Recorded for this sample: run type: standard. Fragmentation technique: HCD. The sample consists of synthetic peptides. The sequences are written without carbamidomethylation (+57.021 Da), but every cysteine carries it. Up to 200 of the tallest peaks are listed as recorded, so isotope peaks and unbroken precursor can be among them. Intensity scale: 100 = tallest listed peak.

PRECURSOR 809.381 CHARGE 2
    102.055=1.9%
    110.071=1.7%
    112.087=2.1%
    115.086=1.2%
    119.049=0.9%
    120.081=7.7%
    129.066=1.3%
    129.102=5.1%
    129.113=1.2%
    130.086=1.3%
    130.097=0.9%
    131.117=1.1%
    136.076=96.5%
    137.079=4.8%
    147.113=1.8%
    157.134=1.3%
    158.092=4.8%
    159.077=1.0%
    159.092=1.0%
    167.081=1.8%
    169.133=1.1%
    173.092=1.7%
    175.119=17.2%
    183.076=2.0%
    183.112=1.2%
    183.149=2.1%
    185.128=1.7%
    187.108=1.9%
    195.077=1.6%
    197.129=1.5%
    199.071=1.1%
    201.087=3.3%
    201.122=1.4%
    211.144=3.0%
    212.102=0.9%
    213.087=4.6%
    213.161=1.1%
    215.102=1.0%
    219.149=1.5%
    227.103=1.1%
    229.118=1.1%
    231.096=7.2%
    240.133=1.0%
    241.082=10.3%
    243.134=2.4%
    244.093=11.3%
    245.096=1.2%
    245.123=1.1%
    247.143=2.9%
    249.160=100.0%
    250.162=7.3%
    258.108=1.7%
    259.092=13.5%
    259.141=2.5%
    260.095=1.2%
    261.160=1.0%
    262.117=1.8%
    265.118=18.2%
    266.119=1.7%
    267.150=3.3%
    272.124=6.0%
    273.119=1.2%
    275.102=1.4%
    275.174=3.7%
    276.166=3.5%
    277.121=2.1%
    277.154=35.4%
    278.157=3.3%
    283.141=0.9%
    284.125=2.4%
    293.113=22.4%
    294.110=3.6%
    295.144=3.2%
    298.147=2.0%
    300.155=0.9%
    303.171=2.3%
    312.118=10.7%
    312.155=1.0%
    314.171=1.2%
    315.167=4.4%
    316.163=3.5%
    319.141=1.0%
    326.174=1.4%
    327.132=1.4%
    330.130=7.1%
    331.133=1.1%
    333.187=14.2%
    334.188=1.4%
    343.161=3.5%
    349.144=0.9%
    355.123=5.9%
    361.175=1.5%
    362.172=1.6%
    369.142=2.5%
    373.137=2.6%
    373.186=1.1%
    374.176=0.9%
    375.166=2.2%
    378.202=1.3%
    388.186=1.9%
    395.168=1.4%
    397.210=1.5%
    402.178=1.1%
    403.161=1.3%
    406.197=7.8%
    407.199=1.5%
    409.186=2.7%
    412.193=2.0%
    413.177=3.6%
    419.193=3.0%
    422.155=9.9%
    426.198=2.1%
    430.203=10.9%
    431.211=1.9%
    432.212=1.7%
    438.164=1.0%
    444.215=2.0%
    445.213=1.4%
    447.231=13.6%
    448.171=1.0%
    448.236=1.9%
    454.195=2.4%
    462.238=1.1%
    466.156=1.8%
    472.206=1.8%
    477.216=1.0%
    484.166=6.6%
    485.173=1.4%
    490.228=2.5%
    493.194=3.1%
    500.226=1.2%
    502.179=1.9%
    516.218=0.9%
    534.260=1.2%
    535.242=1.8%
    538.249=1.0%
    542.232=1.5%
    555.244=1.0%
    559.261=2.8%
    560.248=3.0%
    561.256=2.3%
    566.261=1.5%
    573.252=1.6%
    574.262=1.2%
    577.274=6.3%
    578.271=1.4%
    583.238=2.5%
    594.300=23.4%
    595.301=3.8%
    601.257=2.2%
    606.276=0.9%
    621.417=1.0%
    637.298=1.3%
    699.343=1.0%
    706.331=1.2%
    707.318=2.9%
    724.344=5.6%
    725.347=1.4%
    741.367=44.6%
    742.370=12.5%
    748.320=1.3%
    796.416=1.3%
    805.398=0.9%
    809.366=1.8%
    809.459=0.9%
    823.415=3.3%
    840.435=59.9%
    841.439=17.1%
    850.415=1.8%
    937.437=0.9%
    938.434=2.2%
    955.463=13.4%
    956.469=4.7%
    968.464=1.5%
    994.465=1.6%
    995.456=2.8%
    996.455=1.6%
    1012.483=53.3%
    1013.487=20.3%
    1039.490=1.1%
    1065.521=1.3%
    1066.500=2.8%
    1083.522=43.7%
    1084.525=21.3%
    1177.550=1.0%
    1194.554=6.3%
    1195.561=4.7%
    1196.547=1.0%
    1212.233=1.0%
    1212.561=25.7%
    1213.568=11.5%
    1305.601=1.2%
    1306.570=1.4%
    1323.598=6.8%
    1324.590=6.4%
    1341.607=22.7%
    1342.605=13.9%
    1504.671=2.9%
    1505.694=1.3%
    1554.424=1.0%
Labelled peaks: 175.119 y1 +R, 276.166 y2 +T, 333.187 y3 +G, 447.231 y4 +N, 594.300 y5 +F, 741.367 y6 +F, 840.435 y7 +V, 955.463 y8 +D, 1012.483 y9 +G, 1083.522 y10 +A, 1212.561 y11 +E, 1341.607 y12 +E, 1504.671 y13 +Y, 277.154 b2 +LY, 406.197 b3 +E, 535.242 b4 +E, 606.276 b5 +A, 158.092 y1-NH3, 316.163 y3-NH3, 430.203 y4-NH3, 577.274 y5-NH3, 724.344 y6-NH3, 823.415 y7-NH3, 938.434 y8-NH3, 994.465 y9-H2O, 995.456 y9-NH3, 1066.500 y10-NH3, 1194.554 y11-H2O, 1323.598 y12-H2O, 259.141 b2-H2O, 388.186 b3-H2O, 249.160 a2, 378.202 a3, 129.066 internal AG, 159.077 internal GT, 173.092 internal EA-CO, 183.076 internal EA-H2O, 187.108 internal DV-CO, 201.087 internal EA, 215.102 internal DV, 219.149 internal VF-CO, 231.096 internal EE-CO, 241.082 internal EE-H2O, 244.093 internal AGD, 247.143 internal VF, 258.108 internal EAG, 259.092 internal EE, 262.117 internal FN, 265.118 internal YE-CO, 267.150 internal FF-CO, 272.124 internal GDV, 273.119 internal NGT, 275.102 internal YE-H2O, 293.113 internal YE, 295.144 internal FF, 312.118 internal EEA-H2O, 319.141 internal FNG, 330.130 internal EEA, 343.161 internal AGDV, 362.172 internal DVF, 373.137 internal EAGD, 409.186 internal FFN, 419.193 internal GDVF, 422.155 internal YEE, 493.194 internal YEEA, 102.055 imm(E), 112.087 imm(R-NH3), 120.081 imm(F), 129.113 imm(R), 136.076 imm(Y), 137.079 imm(Y) isotope, 245.096 internal AGD isotope, 250.162 a2 isotope, 260.095 internal EE isotope, 266.119 internal YE-CO isotope, 278.157 b2 isotope, 331.133 internal EEA isotope, 334.188 y3 isotope, 407.199 b3 isotope, 431.211 y4-NH3 isotope, 448.236 y4 isotope, 595.301 y5 isotope, 725.347 y6-NH3 isotope, 742.370 y6 isotope, 841.439 y7 isotope, 956.469 y8 isotope, 996.455 y9-NH3 isotope, 1013.487 y9 isotope, 1084.525 y10 isotope, 1195.561 y11-H2O isotope, 1213.568 y11 isotope, 1324.590 y12-H2O isotope, 1342.605 y12 isotope
Match: LYEEAGDVFFNGTR (prob. 99%)
Elemental formula: C73H104N18O24; Explained intensity: 84%; Bonds covered: 13 of 13; Observed mass: 1616.747 Da